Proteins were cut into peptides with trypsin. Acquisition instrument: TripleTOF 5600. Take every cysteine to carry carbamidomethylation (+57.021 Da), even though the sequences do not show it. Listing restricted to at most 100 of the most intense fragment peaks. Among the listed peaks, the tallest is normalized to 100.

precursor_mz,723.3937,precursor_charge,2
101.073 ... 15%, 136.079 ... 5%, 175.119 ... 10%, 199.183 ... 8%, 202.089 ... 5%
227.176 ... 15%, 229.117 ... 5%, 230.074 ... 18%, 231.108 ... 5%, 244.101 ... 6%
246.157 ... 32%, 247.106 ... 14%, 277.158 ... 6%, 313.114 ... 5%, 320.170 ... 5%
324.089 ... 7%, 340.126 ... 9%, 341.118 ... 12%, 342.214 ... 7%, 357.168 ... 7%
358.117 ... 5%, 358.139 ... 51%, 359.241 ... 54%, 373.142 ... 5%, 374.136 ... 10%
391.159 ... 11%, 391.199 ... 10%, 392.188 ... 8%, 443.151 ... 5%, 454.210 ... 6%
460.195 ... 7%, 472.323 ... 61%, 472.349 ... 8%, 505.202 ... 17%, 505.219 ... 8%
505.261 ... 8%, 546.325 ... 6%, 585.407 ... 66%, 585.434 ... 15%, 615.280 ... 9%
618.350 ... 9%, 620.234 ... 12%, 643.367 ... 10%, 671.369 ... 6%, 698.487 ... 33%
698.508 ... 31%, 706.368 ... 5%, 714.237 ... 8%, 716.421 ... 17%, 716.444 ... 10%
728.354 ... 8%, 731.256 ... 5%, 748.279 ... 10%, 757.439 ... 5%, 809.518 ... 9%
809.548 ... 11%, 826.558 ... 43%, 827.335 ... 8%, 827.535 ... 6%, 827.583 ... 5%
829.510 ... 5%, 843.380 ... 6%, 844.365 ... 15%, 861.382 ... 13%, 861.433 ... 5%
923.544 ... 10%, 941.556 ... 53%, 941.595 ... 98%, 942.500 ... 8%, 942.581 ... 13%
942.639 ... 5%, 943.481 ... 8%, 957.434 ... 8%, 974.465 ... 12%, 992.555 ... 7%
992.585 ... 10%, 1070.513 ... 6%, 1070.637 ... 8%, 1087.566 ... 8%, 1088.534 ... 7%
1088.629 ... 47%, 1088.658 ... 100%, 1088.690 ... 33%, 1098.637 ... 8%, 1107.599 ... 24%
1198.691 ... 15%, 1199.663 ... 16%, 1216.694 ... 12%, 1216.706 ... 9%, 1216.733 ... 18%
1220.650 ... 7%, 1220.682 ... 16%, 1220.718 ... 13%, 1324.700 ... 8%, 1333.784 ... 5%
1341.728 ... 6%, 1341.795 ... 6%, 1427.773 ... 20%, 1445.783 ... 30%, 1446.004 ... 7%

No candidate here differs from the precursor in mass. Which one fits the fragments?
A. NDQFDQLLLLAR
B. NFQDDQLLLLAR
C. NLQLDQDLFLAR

A, peptide NDQFDQLLLLAR.

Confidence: 0.99
Peak labels: 175.12 y_1; 230.07 b_2; 246.16 y_2; 340.13 b_3-H2O; 342.21 y_3-NH3; 358.14 b_3; 359.24 y_3; 472.32 y_4; 505.20 b_4; 585.41 y_5; 620.23 b_5; 698.49 y_6; 731.26 b_6-NH3; 748.28 b_6; 809.52 y_7-NH3; 826.56 y_7; 843.38 b_7-H2O; 861.38 b_7; 941.60 y_8; 957.43 b_8-NH3; 974.47 b_8; 1070.51 b_9-NH3; 1070.64 y_9-H2O; 1088.66 y_9; 1198.69 y_10-H2O; 1199.66 y_10-NH3; 1216.71 y_10; 1445.78 parent
Probably mixed in: ILIDYLGLSAAVAK (2+, m/z 723.93): 227.18 b_2; 546.33 y_6; 618.35 b_5; 992.59 y_10; 1333.78 y_13